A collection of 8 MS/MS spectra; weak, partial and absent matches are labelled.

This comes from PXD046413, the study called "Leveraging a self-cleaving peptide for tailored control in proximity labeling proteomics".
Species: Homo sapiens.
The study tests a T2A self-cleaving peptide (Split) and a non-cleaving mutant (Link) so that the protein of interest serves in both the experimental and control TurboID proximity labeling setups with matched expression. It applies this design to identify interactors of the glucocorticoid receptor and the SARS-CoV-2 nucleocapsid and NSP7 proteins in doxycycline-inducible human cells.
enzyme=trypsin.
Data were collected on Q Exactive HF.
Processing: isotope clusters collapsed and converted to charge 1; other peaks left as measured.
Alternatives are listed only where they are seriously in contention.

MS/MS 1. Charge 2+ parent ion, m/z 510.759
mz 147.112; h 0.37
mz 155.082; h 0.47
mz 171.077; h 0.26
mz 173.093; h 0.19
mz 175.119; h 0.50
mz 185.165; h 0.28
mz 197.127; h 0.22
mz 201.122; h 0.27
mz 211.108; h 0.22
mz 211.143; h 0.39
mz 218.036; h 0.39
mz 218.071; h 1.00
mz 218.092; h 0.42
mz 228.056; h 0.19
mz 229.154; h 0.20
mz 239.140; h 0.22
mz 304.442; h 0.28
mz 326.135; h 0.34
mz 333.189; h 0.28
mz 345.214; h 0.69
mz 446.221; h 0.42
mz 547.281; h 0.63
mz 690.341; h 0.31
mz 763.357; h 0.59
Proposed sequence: no reliable match

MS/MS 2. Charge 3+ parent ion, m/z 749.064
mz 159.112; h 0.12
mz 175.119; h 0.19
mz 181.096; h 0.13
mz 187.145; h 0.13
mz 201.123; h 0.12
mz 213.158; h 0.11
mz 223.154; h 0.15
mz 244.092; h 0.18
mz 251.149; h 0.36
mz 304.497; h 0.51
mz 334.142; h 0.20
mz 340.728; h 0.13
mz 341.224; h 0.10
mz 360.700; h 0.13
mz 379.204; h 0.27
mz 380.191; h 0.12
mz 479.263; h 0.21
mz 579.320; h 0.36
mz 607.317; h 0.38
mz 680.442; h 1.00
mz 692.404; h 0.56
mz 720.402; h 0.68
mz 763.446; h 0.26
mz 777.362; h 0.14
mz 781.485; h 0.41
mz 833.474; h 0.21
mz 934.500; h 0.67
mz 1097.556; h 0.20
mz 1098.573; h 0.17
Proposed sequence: no confident match

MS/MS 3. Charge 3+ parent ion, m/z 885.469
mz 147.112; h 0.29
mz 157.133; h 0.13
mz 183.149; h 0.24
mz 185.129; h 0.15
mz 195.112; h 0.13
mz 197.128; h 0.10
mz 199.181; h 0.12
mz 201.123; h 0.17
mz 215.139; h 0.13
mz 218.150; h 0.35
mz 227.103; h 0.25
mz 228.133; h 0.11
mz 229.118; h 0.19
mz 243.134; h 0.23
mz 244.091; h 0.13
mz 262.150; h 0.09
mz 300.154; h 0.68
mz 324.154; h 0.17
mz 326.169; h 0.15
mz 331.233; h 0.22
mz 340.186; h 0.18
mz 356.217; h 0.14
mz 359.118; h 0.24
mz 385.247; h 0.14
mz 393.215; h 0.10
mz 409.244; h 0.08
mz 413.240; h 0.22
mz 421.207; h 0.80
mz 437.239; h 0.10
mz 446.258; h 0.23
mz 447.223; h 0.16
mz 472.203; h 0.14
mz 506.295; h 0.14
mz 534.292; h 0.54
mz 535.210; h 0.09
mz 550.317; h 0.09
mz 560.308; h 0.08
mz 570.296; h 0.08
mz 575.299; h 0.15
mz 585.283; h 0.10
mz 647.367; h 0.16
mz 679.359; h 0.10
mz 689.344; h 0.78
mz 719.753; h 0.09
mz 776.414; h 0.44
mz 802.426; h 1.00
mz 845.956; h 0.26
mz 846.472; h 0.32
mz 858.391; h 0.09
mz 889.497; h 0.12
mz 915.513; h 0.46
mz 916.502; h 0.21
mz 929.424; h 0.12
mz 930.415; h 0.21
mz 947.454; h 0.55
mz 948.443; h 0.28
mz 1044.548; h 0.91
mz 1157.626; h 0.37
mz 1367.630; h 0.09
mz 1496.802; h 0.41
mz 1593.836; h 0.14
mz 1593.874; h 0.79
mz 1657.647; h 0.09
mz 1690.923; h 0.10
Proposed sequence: unassigned

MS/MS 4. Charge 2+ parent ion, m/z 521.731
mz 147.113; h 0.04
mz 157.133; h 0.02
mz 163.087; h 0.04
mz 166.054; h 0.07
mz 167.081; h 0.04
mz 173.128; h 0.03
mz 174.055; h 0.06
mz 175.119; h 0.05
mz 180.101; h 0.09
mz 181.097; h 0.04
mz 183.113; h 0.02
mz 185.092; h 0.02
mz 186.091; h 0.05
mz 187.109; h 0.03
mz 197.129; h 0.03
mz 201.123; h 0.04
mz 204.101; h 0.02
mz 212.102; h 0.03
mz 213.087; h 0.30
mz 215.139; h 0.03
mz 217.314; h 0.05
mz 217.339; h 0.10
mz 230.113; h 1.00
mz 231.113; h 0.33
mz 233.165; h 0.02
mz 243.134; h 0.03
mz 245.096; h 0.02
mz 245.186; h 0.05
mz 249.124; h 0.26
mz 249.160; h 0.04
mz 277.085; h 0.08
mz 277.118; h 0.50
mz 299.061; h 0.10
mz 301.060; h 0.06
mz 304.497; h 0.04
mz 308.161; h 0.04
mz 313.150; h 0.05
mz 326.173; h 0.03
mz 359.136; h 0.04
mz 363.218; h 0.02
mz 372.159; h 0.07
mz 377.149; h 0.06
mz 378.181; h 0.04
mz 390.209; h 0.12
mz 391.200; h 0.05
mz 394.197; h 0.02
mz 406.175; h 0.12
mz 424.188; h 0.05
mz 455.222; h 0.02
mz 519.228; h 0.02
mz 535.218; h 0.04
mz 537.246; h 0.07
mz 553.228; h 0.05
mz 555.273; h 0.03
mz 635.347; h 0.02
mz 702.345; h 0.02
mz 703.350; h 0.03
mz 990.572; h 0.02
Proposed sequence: none found

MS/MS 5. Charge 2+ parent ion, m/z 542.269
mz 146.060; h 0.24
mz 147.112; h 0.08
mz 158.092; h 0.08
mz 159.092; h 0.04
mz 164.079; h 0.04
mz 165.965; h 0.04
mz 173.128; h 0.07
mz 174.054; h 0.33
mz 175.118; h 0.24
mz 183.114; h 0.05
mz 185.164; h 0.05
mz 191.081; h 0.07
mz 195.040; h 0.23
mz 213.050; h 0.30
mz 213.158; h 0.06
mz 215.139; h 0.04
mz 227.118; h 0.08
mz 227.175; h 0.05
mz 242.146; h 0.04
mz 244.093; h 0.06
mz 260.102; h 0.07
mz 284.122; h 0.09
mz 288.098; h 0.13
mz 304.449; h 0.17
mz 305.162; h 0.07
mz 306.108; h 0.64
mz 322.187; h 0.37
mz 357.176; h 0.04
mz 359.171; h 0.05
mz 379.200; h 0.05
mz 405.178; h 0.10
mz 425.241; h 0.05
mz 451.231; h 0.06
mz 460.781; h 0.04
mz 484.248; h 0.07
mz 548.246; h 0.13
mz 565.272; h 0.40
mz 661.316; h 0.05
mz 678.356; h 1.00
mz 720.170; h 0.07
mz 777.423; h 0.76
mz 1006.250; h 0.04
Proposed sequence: unassigned

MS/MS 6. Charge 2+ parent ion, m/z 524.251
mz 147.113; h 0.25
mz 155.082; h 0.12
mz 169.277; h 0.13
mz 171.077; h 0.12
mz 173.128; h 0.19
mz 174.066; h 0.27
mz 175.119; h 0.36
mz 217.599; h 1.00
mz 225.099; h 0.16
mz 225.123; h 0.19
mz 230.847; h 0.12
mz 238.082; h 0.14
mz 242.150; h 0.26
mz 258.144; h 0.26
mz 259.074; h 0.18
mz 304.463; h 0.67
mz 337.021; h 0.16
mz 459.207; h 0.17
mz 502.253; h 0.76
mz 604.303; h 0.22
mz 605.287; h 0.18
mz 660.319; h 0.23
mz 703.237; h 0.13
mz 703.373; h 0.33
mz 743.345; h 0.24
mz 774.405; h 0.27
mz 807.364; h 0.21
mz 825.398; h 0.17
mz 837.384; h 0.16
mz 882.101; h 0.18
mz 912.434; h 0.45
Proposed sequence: no peptide assigned

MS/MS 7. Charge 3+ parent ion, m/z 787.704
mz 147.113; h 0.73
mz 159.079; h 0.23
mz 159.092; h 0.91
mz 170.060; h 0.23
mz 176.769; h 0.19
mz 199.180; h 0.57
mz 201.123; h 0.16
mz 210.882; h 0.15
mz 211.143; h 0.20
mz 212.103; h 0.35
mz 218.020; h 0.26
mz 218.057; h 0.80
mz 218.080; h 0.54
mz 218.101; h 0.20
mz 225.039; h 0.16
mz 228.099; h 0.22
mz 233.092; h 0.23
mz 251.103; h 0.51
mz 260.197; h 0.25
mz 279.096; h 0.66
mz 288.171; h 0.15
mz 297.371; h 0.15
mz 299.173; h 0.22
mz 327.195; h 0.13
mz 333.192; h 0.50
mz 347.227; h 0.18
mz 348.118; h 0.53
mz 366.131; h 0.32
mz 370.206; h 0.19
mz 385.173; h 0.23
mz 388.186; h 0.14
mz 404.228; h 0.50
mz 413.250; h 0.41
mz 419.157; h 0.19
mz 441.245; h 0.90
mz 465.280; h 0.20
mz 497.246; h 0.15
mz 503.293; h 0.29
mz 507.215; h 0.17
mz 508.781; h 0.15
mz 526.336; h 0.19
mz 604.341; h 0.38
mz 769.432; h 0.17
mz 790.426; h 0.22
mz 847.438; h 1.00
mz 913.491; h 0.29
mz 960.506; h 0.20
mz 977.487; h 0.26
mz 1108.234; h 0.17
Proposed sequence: no reliable match

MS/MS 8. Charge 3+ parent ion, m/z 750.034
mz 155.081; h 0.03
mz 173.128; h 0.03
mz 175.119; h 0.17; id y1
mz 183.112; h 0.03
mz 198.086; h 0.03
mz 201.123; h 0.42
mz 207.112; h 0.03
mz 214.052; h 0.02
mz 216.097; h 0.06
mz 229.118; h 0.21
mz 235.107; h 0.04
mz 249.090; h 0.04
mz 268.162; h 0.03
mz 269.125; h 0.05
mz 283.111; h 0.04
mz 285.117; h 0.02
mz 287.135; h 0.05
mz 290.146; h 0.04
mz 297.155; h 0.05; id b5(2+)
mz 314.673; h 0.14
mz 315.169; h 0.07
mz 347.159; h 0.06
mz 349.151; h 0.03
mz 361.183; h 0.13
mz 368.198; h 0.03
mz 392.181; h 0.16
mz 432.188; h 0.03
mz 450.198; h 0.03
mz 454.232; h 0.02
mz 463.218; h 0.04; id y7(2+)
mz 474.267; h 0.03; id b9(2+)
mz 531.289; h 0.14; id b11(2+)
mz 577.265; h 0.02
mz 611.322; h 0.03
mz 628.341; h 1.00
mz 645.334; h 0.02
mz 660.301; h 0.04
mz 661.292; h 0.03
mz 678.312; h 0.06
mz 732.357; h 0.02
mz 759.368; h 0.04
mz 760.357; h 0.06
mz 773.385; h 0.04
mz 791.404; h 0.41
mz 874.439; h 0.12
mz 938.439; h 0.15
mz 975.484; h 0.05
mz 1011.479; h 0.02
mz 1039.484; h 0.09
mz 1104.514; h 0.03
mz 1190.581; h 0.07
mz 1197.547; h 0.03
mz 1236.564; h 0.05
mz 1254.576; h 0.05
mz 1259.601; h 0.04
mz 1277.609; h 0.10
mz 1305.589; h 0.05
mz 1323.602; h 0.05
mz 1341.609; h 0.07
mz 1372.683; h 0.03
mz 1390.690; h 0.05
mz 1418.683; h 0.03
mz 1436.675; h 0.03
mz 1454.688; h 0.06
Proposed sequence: NLHLDIGALGGDFEYEESLR
How sure: long shot, 20%
Lower-ranked matches: VTSTGRPGHASRFMEDTAAEK (long shot, 10%)
More than one peptide fits the precursor and some of the fragments.